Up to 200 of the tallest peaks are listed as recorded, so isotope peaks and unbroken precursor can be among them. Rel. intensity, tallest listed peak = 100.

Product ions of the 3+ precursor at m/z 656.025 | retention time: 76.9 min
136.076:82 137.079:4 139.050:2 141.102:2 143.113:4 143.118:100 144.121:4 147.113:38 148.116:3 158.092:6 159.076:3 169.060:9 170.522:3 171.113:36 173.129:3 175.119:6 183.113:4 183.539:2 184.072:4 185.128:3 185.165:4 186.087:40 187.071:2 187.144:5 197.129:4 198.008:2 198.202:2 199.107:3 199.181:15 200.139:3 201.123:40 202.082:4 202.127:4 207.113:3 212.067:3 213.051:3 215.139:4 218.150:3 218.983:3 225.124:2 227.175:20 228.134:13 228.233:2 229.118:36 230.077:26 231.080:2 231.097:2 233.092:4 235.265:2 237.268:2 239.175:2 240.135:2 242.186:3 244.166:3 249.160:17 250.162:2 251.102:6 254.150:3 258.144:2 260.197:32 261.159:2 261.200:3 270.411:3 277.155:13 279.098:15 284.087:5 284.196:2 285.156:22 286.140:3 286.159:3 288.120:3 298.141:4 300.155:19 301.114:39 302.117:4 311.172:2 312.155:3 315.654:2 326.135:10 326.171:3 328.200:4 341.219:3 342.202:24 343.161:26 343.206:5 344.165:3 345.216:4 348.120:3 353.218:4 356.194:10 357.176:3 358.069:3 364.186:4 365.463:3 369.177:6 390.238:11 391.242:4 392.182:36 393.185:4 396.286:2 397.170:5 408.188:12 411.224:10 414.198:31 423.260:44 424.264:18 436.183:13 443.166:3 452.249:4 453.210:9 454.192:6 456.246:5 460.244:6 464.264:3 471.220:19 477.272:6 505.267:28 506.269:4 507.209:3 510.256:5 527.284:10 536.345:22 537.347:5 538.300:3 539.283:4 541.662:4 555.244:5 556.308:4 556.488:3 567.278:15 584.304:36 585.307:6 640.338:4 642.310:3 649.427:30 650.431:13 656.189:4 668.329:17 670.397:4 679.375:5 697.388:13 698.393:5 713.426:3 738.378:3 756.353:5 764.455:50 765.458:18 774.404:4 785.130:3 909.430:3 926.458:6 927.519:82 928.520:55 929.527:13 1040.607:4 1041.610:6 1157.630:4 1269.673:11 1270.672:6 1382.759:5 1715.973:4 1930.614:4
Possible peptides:
  GINADLINDIYDLLYIK, probability 0.99
Intensity explained: 80%
Bond coverage: 14 of 16
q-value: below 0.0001
Source protein: Siderophore biosynthetis protein (iucD, B6EP93)
Location: 270-286
Measured neutral mass: 1965.053 Da
Interpreted peaks:
147.113: y1
260.197: y2
423.260: y3
536.345: y4
649.427: y5
764.455: y6
927.519: y7
464.264: y7++
1040.607: y8
1269.673: y10
1382.759: y11
171.113: b2
285.156: b3
356.194: b4
471.220: b5
584.304: b6
697.388: b7
926.458: b9
242.186: y2-H2O
453.210: b5-H2O
454.192: b5-NH3
567.278: b6-NH3
679.375: b7-H2O
909.430: b9-NH3
143.118: a2
328.200: a4
556.308: a6
158.092: internal NA-CO
159.076: internal AD-CO
186.087: internal NA
187.071: internal AD
199.181: internal LI-CO
200.139: internal IN-CO
201.123: internal DL-CO
202.082: internal ND-CO
227.175: internal LI
228.134: internal IN
229.118: internal DL
230.077: internal ND
249.160: internal IY-CO
251.102: internal YD-CO
277.155: internal IY
279.098: internal YD
300.155: internal ADL
301.114: internal NAD
341.219: internal LIN
342.202: internal DLI
343.161: internal IND
390.238: internal LLY
392.182: internal DIY
414.198: internal INAD
456.246: internal DLIN
505.267: internal IYDL
507.209: internal DIYD
136.076: Y immonium
137.079: Y immonium M+1
144.121: a2 M+1
148.116: y1 M+1
202.127: internal DL-CO M+1
231.080: internal ND M+1
250.162: internal IY-CO M+1
261.200: y2 M+1
286.159: b3 M+1
302.117: internal NAD M+1
343.206: internal DLI M+1
344.165: internal IND M+1
391.242: internal LLY M+1
393.185: internal DIY M+1
424.264: y3 M+1
506.269: internal IYDL M+1
537.347: y4 M+1
585.307: b6 M+1
650.431: y5 M+1
698.393: b7 M+1
765.458: y6 M+1
928.520: y7 M+1
929.527: y7 M+2
1270.672: y10 M+1

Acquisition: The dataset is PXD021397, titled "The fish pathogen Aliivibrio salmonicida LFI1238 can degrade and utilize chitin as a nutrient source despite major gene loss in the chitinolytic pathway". Source species: Aliivibrio salmonicida LFI1238. Proteolytic enzyme: trypsin. MS/MS on Q Exactive, fragmentation by HCD.